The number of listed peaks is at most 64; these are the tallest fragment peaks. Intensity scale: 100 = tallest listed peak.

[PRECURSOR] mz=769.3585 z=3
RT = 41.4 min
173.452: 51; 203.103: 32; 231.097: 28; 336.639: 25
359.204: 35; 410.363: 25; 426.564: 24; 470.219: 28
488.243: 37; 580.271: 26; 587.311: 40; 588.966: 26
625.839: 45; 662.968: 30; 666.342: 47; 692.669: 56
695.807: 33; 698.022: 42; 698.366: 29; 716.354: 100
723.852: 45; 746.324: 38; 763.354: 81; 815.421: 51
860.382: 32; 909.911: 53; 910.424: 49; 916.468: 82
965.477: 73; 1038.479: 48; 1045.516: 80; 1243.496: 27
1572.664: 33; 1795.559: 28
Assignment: TEEKENEDGTKETVEVEPSR 0.99
PTMs: none
Precursor error: -0.9 ppm
Share of listed intensity explained: 58%
Backbone bonds with an ion: 10 of 19
Protein match: ATPase/histidine kinase/DNA gyrase B/HSP90 domain protein (CLOSTASPAR_02336, C0CZA9)
Organism: [Clostridium] asparagiforme
Neutral mass: 2305.054 Da
Stretches of unproven order: T1-E2, E3-E7, G9-K11, P18-R20
Explained peaks:
m/z 203.10: a_2
m/z 231.10: b_2
m/z 359.20: y_3
m/z 470.22: b_4-18
m/z 587.31: y_5
m/z 666.34: y_12^2+
m/z 695.81: b_12^2+
m/z 716.35: y_6
m/z 723.85: y_13^2+
m/z 746.32: b_13^2+
m/z 763.35: prec-18^3+
m/z 815.42: y_7
m/z 860.38: b_15^2+
m/z 909.91: b_16^2+
m/z 916.47: y_8
m/z 1038.48: y_18^2+
m/z 1045.52: y_9

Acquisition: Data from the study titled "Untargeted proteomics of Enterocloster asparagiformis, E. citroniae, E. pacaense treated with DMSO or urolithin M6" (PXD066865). Anaerobic cultures treated 4 h with 50 µM urolithin M6 or DMSO; cells pelleted, PBS-washed, sonicated in Tris/NaCl lysis buffer with protease inhibitors; soluble proteins analysed by untargeted LC-MS/MS on an Orbitrap Fusion. Recorded for this sample: material: cell lysate; treatment: vehicle (DMSO); time: 4 h. The proteins were cleaved with trypsin. These spectra were measured on Orbitrap Fusion.